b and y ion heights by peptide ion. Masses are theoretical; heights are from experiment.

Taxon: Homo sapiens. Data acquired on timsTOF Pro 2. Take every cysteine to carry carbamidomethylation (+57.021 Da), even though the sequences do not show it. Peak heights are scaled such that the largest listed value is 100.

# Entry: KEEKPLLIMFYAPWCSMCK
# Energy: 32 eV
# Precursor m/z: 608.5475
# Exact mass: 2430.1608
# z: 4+
peak	m/z	相対強度	帰属
1	307.143	51	y2
2	438.184	100	y3
3	525.216	89	y4
4	685.247	81	y5
5	838.503	21	b7
6	871.326	18	y6
7	1082.628	18	b9
8	1463.797	40	b12
//

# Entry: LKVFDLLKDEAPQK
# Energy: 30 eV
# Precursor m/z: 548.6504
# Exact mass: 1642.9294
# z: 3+
peak	m/z	相対強度	帰属
1	275.171	23	y2
2	341.255	94	b3
3	372.224	46	y3
4	443.261	46	y4
5	464.759	30	y8++
6	521.301	37	y9++
7	536.824	65	b9++
8	572.304	68	y5
9	578.814	100	y10++
10	601.345	11	b10++
11	603.350	57	b5
12	636.864	11	b11++
13	652.348	43	y11++
14	685.390	48	b12++
15	687.331	62	y6
16	701.882	47	y12++
17	716.434	77	b6
18	765.930	81	y13++
19	815.426	47	y7
20	928.510	44	y8
21	1041.594	35	y9
22	1272.720	32	b11
23	1303.689	11	y11
//

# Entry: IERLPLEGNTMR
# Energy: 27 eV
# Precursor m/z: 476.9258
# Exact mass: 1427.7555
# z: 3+
peak	m/z	相対強度	帰属
1	256.663	100	b4++
2	399.235	13	b3
3	512.319	47	b4
4	521.250	75	y4
5	578.271	40	y5
6	658.343	35	y11++
7	707.314	25	y6
8	722.456	56	b6
//

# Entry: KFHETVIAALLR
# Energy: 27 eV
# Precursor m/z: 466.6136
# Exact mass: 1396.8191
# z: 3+
peak	m/z	相対強度	帰属
1	288.203	100	y2
2	472.324	77	y4
3	543.361	54	y5
4	643.320	15	b5
5	656.445	27	y6
6	742.388	65	b6
//

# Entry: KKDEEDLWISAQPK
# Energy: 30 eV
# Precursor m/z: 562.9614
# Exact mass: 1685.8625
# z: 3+
peak	m/z	相対強度	帰属
1	244.166	73	y2
2	443.261	44	y4
3	530.293	58	y5
4	630.309	17	b5
5	643.377	16	y6
6	745.336	100	b6
7	1044.500	62	b8
//

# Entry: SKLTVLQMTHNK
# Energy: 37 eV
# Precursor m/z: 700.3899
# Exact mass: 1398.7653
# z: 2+
peak	m/z	相対強度	帰属
1	261.156	36	y2
2	329.218	100	b3
3	398.215	47	y3
4	430.266	93	b4
5	499.262	17	y4
6	529.334	82	b5
7	642.419	14	b6
8	758.361	42	y6
9	770.477	18	b7
10	970.514	84	y8
11	1071.562	36	y9
12	1184.646	33	y10
//

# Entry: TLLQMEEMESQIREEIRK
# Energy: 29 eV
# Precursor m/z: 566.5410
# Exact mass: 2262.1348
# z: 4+
peak	m/z	相対強度	帰属
1	456.282	26	b4
2	472.288	7	y7++
3	545.341	8	y4
4	579.833	36	y9++
5	587.322	7	b5
6	644.354	100	y10++
7	709.875	44	y11++
8	716.365	44	b6
9	774.396	24	y12++
10	838.917	7	y13++
11	968.467	7	y15++
//